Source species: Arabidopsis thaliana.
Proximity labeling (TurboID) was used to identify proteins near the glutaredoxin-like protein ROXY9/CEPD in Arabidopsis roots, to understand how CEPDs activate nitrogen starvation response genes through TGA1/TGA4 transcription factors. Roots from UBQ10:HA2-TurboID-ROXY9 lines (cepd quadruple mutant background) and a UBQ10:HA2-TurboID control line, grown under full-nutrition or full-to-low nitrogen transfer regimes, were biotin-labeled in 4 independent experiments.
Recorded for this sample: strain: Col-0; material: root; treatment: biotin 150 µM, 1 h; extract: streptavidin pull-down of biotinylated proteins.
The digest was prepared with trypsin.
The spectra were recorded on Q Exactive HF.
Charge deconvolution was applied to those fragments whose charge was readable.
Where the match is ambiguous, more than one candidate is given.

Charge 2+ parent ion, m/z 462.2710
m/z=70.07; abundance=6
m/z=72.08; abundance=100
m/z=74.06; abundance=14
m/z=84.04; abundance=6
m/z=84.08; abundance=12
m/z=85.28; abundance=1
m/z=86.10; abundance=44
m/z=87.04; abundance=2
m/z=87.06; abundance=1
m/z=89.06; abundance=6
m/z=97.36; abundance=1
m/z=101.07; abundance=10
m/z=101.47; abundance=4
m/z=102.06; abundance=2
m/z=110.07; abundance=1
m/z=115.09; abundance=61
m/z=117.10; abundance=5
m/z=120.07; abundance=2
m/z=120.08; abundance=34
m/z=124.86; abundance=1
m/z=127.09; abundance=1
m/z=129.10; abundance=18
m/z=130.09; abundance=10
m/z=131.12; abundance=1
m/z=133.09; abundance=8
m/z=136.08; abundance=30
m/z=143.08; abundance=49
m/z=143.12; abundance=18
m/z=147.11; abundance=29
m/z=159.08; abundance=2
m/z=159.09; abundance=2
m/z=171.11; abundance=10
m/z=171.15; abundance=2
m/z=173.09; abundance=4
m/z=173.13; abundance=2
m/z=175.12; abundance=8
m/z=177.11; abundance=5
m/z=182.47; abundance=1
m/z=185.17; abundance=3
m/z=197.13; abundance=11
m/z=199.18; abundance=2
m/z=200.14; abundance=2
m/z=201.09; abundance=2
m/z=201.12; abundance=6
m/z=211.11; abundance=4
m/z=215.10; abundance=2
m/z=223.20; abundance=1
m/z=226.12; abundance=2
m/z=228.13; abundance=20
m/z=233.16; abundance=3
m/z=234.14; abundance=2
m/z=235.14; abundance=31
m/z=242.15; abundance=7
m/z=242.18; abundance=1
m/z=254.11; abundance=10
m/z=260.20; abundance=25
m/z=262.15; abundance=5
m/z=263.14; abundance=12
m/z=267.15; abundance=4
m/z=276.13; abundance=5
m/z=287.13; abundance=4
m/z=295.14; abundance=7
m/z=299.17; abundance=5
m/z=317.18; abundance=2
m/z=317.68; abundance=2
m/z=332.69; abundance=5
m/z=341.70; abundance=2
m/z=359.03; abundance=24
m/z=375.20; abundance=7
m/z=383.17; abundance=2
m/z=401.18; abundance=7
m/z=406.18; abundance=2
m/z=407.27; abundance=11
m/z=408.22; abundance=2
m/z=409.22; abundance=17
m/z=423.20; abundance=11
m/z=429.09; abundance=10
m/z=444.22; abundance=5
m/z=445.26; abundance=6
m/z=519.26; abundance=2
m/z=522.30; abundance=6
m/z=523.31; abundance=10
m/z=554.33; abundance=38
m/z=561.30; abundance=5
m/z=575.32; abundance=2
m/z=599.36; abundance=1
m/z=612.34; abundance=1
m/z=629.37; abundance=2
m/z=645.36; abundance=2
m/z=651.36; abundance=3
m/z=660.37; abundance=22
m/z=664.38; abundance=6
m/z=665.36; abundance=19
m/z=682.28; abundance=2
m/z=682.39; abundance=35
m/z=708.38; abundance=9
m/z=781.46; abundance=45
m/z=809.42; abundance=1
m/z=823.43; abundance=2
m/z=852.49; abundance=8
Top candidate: AAVQFFLK
How sure: 0.99
Elemental formula: C46H70N10O10
Theoretical neutral mass: 922.5276 Da
Precursor mass error: -0.2 ppm
Matched intensity: 64%
Cleavages seen: 7 of 7
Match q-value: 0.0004
Measured neutral mass: 922.527 Da
Stretches of unproven order: none
Interpreted peaks: 72.08 imm. V; 84.04 imm. Q-NH3; 84.08 imm. K-NH3; 86.10 imm. L/I; 101.07 imm. Q; 115.09 a2; 120.08 imm. F; 129.10 y1-H2O; 130.09 y1-NH3; 143.08 b2; 143.12 AV-CO internal; 147.11 y1; 171.11 AV internal; 200.14 VQ-CO internal; 228.13 VQ internal; 242.15 b3; 260.20 y2; 267.15 FF-CO internal; 276.13 QF internal; 295.14 FF internal; 299.17 AVQ internal; 341.70 y5²⁺; 375.20 VQF internal; 407.27 y3; 423.20 QFF internal; 554.33 y4; 665.36 y5-NH3; 682.39 y5; 781.46 y6; 852.49 y7